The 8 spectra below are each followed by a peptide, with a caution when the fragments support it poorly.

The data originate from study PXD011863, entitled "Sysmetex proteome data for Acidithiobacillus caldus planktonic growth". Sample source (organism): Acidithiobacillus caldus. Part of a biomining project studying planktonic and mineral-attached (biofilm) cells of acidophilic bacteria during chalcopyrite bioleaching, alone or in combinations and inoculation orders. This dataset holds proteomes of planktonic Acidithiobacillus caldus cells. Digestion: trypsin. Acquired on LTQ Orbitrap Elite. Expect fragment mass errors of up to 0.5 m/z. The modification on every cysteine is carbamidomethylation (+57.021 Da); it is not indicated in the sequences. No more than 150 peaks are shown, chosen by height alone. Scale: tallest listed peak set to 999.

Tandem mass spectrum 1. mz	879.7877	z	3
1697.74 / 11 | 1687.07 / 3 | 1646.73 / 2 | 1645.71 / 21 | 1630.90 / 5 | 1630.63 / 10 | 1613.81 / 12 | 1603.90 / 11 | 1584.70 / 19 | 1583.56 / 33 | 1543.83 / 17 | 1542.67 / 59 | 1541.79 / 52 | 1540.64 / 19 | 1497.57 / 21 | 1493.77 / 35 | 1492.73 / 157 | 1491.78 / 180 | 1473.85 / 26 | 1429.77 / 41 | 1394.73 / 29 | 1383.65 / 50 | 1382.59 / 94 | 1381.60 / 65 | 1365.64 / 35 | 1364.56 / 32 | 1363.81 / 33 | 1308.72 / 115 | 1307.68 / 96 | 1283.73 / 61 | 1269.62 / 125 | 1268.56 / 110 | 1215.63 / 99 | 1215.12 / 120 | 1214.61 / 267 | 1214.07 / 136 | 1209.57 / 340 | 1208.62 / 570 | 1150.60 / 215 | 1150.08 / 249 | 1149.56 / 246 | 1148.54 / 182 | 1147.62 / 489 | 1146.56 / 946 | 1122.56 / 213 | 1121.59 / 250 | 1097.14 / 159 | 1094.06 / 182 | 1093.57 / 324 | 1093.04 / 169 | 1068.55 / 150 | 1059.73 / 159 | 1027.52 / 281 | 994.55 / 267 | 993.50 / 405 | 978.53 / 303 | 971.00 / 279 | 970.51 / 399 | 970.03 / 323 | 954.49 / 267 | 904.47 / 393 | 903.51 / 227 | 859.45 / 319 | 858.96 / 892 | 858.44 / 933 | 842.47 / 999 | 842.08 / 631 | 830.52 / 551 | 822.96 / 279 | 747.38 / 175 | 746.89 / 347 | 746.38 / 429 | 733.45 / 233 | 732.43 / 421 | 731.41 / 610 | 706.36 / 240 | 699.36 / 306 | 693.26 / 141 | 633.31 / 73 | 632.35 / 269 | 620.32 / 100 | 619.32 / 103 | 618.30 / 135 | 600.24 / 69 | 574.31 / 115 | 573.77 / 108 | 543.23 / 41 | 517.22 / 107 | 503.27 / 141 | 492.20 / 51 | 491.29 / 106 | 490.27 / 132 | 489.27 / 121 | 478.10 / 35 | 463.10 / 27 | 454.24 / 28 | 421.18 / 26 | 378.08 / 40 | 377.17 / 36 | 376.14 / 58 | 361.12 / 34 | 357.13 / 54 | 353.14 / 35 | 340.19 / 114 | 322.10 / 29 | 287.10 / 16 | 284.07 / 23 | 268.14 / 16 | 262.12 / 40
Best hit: LPELMDRPGHPSVSQYVVEQISR
Assignment confidence: 95%
Chemical formula: C115H185N33O36S
Monoisotopic mass: 2636.3381 Da
Backbone bonds with an ion: 17 of 22
Precursor neutral mass: 2636.341 Da
Peak identities:
- y22+++, 842.47
- b10, 1146.56
- y6, 731.41
- y10, 1208.62
- y7, 830.52
- b10 isotope, 1147.62
- y13++, 746.38
- y8, 993.50
- y17++, 970.51
- b16++, 904.47
- y10 isotope, 1209.57
- b6, 699.36
- y18++, 1027.52
- b15++, 822.96
- y5, 632.35
- y21++, 1214.61
- y8 isotope, 994.55
- y9, 1121.59
- y20++, 1150.08
- y9 isotope, 1122.56
- y13, 1491.78
- y19++, 1093.04
- y13 isotope, 1492.73
- y4, 503.27
- b3, 340.19
- b10++, 573.77
- y11, 1307.68
- y5 isotope, 633.31
- b13, 1429.77
- y2, 262.12
- b3-H2O, 322.10
- y12, 1394.73
- y13-H2O, 1473.85

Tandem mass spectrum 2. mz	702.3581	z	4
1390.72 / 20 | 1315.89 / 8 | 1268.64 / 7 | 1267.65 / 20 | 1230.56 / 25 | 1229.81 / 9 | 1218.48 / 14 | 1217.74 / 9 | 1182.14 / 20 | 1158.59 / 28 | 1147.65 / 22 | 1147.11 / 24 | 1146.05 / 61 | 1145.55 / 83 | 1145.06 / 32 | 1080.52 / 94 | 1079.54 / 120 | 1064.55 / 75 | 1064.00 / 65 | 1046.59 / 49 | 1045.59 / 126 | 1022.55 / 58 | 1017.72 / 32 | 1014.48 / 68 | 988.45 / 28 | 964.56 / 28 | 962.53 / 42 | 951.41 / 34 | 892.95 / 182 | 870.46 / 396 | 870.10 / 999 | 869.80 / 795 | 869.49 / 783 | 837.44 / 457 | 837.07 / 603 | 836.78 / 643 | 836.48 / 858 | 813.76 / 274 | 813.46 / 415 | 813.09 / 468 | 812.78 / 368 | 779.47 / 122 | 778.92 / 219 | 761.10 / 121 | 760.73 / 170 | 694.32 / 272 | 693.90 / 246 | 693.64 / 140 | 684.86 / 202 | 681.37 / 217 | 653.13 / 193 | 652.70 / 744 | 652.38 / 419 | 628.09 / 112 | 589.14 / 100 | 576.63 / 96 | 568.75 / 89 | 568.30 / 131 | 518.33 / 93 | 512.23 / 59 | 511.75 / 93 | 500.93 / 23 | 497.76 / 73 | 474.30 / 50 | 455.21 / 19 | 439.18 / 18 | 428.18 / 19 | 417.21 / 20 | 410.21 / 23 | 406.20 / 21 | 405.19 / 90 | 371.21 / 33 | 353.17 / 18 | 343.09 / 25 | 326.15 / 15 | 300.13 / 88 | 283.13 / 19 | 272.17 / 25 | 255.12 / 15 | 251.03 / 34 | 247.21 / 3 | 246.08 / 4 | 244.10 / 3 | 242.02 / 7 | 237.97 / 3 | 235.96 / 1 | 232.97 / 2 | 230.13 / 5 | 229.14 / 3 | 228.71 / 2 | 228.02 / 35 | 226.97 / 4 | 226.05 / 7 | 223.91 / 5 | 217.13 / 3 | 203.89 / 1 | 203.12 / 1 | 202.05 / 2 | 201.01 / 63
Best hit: AEVAGVDKDHLDIQVHGNQVYISGNK
Assignment confidence: 99%
Chemical formula: C121H192N36O41
Monoisotopic mass: 2805.4046 Da
Backbone bonds with an ion: 10 of 25
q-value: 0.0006
Precursor neutral mass: 2805.403 Da
Peak identities:
- y15++, 836.48
- y24+++, 869.80
- y22+++, 813.09
- y14++, 778.92
- y6, 681.37
- y16++ or b17++, 892.95
- y20+++, 760.73
- b11++, 568.30
- y10, 1079.54
- y10 isotope, 1080.52
- y5, 518.33
- b10++ or y9++, 511.75
- y4, 405.19
- b3, 300.13
- b21++, 1145.55
- b2, 201.01
- b4, 371.21
- a3, 272.17
- b5-H2O, 410.21
- y4 isotope, 406.20

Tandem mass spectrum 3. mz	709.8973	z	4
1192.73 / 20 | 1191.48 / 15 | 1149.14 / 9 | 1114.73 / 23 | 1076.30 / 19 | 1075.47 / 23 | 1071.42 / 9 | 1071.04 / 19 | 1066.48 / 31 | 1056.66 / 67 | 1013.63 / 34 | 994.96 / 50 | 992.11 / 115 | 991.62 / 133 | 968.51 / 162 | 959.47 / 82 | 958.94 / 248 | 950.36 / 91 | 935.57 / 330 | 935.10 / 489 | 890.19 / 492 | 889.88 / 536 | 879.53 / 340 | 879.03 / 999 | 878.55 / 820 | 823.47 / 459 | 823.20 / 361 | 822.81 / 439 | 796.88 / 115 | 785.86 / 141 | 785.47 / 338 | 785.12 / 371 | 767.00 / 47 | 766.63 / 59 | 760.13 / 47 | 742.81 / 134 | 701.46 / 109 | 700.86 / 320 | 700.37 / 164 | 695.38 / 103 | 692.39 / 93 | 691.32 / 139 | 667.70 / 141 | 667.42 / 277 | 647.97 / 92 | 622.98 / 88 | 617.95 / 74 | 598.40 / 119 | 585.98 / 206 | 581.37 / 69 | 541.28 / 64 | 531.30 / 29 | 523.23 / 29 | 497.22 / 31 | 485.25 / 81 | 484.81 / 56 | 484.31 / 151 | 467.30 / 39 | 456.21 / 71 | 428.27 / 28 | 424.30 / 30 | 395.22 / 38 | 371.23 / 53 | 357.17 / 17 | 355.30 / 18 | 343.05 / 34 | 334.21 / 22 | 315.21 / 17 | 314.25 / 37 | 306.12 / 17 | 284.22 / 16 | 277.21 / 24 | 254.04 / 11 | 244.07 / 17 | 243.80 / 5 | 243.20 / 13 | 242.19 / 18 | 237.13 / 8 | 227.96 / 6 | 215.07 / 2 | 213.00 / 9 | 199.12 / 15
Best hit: AVAELGADQILPEATLAAIREHHVAIK
Assignment confidence: 90%
Chemical formula: C126H210N36O38
Monoisotopic mass: 2835.5607 Da
Backbone bonds with an ion: 9 of 26
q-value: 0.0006
Precursor neutral mass: 2835.560 Da
Peak identities:
- y16++, 878.55
- y25+++, 889.88
- y17++, 935.10
- y23+++, 822.81
- y22+++, 785.12
- y16+++, 585.98
- b10, 968.51
- b5, 484.31
- y20+++, 742.81
- y18++, 991.62
- b16++, 796.88
- b10-H2O, 950.36
- y11++, 622.98
- b6, 541.28
- b4, 371.23
- y3-NH3, 314.25
- b6-H2O, 523.23

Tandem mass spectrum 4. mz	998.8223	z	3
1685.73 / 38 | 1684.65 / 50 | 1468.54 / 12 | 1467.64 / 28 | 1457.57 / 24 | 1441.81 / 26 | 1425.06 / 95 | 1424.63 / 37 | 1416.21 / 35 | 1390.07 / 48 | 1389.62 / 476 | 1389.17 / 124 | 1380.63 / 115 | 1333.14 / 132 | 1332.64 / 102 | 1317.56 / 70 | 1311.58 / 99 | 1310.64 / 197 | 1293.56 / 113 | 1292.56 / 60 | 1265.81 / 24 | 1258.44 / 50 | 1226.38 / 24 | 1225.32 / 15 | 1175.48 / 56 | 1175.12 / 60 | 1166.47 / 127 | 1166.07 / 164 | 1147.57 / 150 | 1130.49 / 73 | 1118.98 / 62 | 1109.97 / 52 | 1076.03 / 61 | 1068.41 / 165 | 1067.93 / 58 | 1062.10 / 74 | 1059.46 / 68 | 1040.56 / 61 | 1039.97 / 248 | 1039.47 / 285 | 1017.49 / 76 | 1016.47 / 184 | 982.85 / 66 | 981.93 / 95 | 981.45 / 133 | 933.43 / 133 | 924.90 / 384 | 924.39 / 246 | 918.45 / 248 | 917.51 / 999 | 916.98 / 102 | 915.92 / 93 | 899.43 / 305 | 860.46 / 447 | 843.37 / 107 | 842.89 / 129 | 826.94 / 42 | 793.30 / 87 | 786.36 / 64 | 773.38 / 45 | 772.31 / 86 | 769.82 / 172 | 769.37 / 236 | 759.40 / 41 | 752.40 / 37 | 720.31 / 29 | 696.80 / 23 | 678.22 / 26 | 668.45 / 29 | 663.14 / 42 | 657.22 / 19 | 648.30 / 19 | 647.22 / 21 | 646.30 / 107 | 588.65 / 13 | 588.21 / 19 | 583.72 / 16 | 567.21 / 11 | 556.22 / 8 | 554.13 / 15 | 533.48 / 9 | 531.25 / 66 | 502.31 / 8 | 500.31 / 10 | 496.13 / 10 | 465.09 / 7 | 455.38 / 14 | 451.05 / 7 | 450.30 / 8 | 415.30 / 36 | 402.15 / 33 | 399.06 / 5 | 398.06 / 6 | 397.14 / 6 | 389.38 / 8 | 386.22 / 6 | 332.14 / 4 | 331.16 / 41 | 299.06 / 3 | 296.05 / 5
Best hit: AIVNGEYDHLPEQAFYMVGTIDEAIAK
Assignment confidence: 99%
Chemical formula: C135H204N32O43S
Monoisotopic mass: 2993.4481 Da
Backbone bonds with an ion: 13 of 26
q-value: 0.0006
Precursor neutral mass: 2993.445 Da
Peak identities:
- y9, 917.51
- b25++, 1389.62
- y8, 860.46
- b16++, 924.90
- y9-H2O, 899.43
- b18++, 1039.47
- y9 isotope, 918.45
- b14++, 769.37
- y12, 1310.64
- y10, 1016.47
- b19++, 1068.41
- b21-H2O++, 1166.07
- y11, 1147.57
- y17-NH3++ or y17-H2O++, 933.43
- b15++, 842.89
- b25-NH3++ or b25-H2O++, 1380.63
- y12-NH3, 1293.56
- y6, 646.30
- b24++, 1332.64
- y12 isotope, 1311.58
- b26++, 1425.06
- b16-NH3++ or b16-H2O++, 915.92
- y10 isotope, 1017.49
- y11-NH3, 1130.49
- y5, 531.25
- b20++, 1118.98
- y12-H2O, 1292.56
- b21++, 1175.12
- b15, 1684.65
- y3, 331.16
- y7, 759.40
- b15 isotope, 1685.73
- y4, 402.15
- y13-H2O++, 720.31
- y13, 1457.57
- y6 isotope, 647.22

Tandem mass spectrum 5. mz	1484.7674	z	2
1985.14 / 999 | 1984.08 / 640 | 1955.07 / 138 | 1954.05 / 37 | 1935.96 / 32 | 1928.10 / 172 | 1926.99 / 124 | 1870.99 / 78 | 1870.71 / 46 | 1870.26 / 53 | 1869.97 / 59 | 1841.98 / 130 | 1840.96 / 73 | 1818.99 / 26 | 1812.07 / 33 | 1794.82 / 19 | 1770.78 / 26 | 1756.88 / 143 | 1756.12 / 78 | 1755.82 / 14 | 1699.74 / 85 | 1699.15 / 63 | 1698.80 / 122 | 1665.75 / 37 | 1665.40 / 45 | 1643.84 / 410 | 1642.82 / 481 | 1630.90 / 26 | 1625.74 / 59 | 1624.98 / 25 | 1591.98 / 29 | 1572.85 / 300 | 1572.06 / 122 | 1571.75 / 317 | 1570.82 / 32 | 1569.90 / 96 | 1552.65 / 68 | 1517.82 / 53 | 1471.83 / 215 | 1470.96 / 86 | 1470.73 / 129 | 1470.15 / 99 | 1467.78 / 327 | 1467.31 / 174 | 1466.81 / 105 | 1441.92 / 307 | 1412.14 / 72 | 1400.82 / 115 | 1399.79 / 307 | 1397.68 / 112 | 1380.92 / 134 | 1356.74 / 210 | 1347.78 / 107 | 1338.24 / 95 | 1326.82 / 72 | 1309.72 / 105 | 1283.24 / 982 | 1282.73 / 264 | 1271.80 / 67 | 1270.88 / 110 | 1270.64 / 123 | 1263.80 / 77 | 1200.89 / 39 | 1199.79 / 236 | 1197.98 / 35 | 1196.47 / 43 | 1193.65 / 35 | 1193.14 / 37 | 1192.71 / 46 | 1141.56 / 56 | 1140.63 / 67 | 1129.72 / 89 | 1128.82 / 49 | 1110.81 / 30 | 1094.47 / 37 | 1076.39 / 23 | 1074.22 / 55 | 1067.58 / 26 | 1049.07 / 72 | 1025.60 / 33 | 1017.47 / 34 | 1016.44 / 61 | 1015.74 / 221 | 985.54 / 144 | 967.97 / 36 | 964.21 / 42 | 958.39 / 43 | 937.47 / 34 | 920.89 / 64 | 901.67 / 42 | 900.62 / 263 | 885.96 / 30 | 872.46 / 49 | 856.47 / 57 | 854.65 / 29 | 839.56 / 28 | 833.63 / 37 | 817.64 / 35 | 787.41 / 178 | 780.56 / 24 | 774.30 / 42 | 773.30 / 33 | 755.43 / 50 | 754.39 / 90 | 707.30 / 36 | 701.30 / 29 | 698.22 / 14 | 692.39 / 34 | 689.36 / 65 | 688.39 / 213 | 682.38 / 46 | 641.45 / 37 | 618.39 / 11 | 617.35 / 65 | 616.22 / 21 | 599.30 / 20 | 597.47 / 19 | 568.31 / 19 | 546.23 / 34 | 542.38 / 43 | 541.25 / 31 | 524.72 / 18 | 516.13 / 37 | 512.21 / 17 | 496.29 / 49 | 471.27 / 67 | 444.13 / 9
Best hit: EQFPGVDVIGGNIATAEAALDLVAAGADGVK
Assignment confidence: 99%
Chemical formula: C130H210N34O45
Monoisotopic mass: 2967.5189 Da
Backbone bonds with an ion: 20 of 30
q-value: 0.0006
Precursor neutral mass: 2967.520 Da
Peak identities:
- y22, 1984.08
- y18, 1642.82
- y18 isotope, 1643.84
- y17, 1571.75
- y15, 1399.79
- y28++, 1282.73
- y10, 900.62
- y13, 1199.79
- y11, 1015.74
- y8, 688.39
- y9, 787.41
- y21 isotope, 1928.10
- b9, 985.54
- y16, 1470.73
- y21, 1926.99
- y14, 1270.64
- b17, 1698.80
- y15 isotope, 1400.82
- b14, 1397.68
- b13-NH3, 1309.72
- b16, 1569.90
- y19, 1756.12
- b19, 1840.96
- b13, 1326.82
- y5-H2O, 471.27
- y7, 617.35
- y8 isotope, 689.36
- y20, 1869.97
- y12, 1128.82
- b8, 872.46
- b12-NH3, 1196.47
- b5-NH3, 542.38
- y10 isotope, 901.67
- y21++, 964.21
- y13 isotope, 1200.89
- b20, 1954.05
- b6-NH3, 641.45
- y6, 546.23
- b7, 773.30
- b10-NH3, 1025.60
- b16 isotope, 1570.82
- b20-H2O, 1935.96
- b5-H2O, 541.25
- y18-H2O, 1624.98
- y7 isotope, 618.39

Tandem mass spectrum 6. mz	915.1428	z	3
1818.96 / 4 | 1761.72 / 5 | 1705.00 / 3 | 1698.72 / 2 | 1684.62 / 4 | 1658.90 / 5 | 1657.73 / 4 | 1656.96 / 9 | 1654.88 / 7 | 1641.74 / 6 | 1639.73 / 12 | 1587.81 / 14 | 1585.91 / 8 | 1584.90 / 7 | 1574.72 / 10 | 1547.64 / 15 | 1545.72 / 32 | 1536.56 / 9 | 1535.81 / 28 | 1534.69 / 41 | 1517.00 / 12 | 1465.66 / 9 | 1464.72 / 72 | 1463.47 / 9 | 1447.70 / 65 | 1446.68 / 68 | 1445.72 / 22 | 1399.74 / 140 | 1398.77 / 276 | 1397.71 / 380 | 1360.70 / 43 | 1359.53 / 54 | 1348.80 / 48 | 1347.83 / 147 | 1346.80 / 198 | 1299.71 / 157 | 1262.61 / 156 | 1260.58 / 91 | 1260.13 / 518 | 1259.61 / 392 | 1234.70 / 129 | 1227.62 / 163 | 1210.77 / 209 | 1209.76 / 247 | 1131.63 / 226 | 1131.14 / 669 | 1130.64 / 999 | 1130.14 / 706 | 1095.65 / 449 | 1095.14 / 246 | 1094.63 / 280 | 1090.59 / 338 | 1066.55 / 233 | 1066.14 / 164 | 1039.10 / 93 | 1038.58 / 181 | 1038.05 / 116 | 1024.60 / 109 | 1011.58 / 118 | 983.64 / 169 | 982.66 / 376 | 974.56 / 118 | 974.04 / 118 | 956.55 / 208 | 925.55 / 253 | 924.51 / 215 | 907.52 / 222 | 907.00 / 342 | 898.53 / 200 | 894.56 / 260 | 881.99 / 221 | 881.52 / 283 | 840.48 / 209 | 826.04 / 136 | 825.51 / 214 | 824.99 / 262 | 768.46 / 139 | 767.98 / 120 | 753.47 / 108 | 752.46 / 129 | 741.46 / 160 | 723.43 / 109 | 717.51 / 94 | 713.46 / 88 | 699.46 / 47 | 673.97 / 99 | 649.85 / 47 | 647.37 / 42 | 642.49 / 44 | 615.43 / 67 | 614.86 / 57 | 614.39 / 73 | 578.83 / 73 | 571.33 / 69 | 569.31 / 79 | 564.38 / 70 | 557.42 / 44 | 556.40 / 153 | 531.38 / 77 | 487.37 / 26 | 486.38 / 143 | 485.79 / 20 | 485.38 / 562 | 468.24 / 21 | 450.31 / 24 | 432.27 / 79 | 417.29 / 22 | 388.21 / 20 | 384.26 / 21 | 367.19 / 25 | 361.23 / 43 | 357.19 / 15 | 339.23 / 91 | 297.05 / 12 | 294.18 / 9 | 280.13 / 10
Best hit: RGVEEAAQDAEAAVHNLGQQLAPQIK
Assignment confidence: 99%
Chemical formula: C116H191N37O40
Monoisotopic mass: 2742.4049 Da
Backbone bonds with an ion: 17 of 25
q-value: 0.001
Precursor neutral mass: 2742.407 Da
Peak identities:
- b22++, 1130.14
- y4, 485.38
- y10, 1095.65
- b14, 1397.71
- y9, 982.66
- b17++, 881.52
- b21++, 1094.63
- b14 isotope, 1398.77
- b16++, 824.99
- y17++, 894.56
- y8, 925.55
- y11, 1209.76
- y8-H2O, 907.52
- y11 isotope, 1210.77
- b9, 956.55
- y12, 1346.80
- y9 isotope, 983.64
- b12, 1227.62
- y5, 556.40
- y12 isotope, 1347.83
- b15++, 767.98
- b19++, 974.04
- b20++, 1038.05
- y13++, 723.43
- y12++, 673.97
- b7, 713.46
- b11++, 578.83
- b5, 571.33
- b14++, 699.46
- b13++, 649.85
- y5 isotope, 557.42
- b6, 642.49
- b15, 1534.69
- b15 isotope, 1535.81
- y4-NH3, 468.24
- y3, 388.21
- y14, 1517.00
- b18, 1818.96

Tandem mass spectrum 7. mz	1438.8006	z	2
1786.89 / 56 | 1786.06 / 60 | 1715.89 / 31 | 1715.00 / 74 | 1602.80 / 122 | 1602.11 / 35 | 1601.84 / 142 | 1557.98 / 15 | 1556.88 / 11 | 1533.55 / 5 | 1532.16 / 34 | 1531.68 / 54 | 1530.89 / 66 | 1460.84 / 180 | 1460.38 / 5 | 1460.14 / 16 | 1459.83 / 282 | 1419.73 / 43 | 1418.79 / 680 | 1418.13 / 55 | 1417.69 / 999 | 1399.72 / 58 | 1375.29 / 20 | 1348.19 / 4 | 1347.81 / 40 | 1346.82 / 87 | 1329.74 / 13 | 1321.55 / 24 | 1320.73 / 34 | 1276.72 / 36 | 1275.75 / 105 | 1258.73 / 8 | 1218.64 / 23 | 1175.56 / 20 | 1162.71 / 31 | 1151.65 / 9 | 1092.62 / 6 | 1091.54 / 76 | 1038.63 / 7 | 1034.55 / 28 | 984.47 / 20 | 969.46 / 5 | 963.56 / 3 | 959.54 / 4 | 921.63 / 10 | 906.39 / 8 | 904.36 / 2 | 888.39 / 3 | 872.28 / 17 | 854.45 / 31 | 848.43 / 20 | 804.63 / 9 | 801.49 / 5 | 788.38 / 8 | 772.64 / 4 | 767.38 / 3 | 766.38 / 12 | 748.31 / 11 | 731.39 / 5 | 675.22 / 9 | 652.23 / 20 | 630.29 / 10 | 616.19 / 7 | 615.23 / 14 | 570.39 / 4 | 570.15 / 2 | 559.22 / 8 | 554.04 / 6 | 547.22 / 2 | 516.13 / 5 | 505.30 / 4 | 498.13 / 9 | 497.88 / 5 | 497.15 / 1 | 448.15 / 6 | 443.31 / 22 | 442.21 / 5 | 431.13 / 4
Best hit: KYPNIYAAGIAIAIPPVEQTPVPTGAPK
Assignment confidence: 90%
Chemical formula: C135H214N32O37
Monoisotopic mass: 2875.5848 Da
Backbone bonds with an ion: 6 of 27
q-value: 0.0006
Precursor neutral mass: 2875.587 Da
Peak identities:
- y14, 1417.69
- b14, 1459.83
- y16, 1601.84
- b12, 1275.75
- b13, 1346.82
- b10, 1091.54
- y17, 1715.00
- y15, 1530.89
- y18, 1786.06
- y14-H2O, 1399.72
- y18 isotope, 1786.89
- b13 isotope, 1347.81
- b12 isotope, 1276.72
- y13, 1320.73
- b11, 1162.71
- y17 isotope, 1715.89
- y13 isotope, 1321.55
- b10 isotope, 1092.62

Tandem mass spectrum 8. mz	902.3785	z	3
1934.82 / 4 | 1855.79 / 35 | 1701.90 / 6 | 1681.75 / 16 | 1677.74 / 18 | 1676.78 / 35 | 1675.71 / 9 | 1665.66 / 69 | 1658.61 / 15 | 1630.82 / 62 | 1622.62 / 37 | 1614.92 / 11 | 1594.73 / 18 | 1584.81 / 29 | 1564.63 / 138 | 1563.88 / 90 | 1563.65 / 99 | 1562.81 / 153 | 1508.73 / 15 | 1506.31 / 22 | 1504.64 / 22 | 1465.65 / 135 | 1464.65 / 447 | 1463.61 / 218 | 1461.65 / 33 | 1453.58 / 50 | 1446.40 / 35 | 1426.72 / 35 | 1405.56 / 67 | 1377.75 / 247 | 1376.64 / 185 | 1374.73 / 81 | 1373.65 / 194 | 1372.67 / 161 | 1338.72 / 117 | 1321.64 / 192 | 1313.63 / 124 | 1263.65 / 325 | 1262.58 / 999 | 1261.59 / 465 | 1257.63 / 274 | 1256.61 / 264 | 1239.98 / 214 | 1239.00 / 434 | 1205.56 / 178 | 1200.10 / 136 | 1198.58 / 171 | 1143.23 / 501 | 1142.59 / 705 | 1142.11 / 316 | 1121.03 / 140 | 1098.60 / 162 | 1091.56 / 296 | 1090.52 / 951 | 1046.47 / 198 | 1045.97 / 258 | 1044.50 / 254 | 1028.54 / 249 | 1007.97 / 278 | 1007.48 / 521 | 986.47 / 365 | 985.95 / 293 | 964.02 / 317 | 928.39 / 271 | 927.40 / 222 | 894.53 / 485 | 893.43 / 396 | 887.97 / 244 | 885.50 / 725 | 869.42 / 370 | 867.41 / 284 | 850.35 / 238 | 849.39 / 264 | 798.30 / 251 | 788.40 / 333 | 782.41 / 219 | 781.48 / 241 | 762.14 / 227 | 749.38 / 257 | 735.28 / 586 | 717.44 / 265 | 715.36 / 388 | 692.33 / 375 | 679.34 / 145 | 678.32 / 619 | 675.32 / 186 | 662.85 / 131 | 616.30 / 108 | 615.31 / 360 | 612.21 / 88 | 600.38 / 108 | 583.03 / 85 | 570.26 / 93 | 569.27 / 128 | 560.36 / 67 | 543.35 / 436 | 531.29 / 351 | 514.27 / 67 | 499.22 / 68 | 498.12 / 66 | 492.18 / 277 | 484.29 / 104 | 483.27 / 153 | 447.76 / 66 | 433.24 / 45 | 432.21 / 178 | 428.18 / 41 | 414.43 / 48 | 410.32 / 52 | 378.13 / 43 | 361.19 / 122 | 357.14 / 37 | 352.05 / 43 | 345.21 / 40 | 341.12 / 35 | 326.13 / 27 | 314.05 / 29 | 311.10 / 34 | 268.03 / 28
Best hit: no reliable match
Precursor neutral mass: 2704.114 Da